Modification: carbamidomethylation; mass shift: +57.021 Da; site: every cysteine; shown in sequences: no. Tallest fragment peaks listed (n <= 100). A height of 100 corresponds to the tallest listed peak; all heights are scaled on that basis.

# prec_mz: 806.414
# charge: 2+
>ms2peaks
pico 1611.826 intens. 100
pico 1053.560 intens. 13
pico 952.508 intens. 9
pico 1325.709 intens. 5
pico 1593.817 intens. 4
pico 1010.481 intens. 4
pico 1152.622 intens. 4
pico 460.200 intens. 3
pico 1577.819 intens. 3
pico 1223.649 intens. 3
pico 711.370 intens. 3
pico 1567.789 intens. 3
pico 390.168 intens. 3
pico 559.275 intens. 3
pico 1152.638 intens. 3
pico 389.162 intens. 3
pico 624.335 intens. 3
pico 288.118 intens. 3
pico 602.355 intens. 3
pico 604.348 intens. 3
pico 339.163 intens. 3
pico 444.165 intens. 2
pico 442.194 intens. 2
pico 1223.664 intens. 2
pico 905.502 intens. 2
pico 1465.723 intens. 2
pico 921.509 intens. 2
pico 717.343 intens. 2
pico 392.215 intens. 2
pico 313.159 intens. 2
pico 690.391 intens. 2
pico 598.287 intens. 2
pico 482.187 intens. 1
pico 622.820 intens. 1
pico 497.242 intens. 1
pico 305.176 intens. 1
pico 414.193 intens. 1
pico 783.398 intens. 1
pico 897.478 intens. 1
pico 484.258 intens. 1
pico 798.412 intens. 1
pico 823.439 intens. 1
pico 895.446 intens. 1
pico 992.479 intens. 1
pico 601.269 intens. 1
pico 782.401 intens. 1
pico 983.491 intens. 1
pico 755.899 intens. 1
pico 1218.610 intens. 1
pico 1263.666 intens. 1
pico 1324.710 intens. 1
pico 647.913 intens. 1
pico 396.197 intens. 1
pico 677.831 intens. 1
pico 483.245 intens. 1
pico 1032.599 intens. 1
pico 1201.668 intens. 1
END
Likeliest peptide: unknown
Precursor neutral mass: 1610.813 Da

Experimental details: This sample is of Homo sapiens origin. Protease used: trypsin. Instrument: timsTOF Pro. Fragment m/z values are singly charged equivalents where a charge could be assigned, and as recorded otherwise.